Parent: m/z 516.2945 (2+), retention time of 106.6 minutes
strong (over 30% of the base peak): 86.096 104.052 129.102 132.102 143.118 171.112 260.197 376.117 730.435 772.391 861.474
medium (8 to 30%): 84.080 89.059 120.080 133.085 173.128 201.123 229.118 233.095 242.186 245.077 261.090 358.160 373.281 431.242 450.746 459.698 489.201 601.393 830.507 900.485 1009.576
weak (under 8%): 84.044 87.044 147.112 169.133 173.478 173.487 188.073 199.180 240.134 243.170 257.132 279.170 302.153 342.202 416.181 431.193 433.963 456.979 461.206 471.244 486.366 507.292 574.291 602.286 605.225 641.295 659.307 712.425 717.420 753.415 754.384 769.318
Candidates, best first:
- GLMEDLLKL (very high, 99%)
Chemical formula: C46H82N10O14S; Mass error: +1.1 ppm; Backbone bonds with an ion: 7 of 8; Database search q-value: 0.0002; Observed mass: 1030.574 Da
Fragment ions: imm. E-H2O (84.044) | imm. K-NH3 (84.080) | imm. L/I (86.096) | imm. M (104.052) | y1 (132.102) | a2 (143.118) | b2 (171.112) | internal-DL-CO (201.123) | internal-DL (229.118) | internal-ME-CO (233.095) | y2-H2O (242.186) | y2-NH3 (243.170) | internal-ED (245.077) | y2 (260.197) | internal-ME (261.090) | b3 (302.153) | internal-DLL (342.202) | internal-EDL (358.160) | y3 (373.281) | internal-MED (376.117) | b4 (431.193) | y7 2+ (431.242) | b8 2+ (450.746) | internal-EDLL (471.244) | y4 (486.366) | internal-LMED (489.201) | precursor-H2O 2+ (507.292) | y5 (601.393) | b6-H2O (641.295) | b6 (659.307) | y6-H2O (712.425) | y6 (730.435) | b7-H2O (754.384) | b7 (772.391) | y7 (861.474) | b8 (900.485)

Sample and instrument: The sample comes from Homo sapiens. Conditions of this sample: run type: fraction series; strain: SK-N-MC expressing HLA-A*02:01; material: cells; health: Ewing sarcoma; treatment: interferon gamma; dose: 100 IU/mL; time: 24 h; extract: HLA class I peptides (bb7.2 immunoprecipitation); fraction: 2. These peptides were analyzed without prior protease digestion. For these measurements the instrument was Orbitrap Fusion and fragmentation was done by HCD.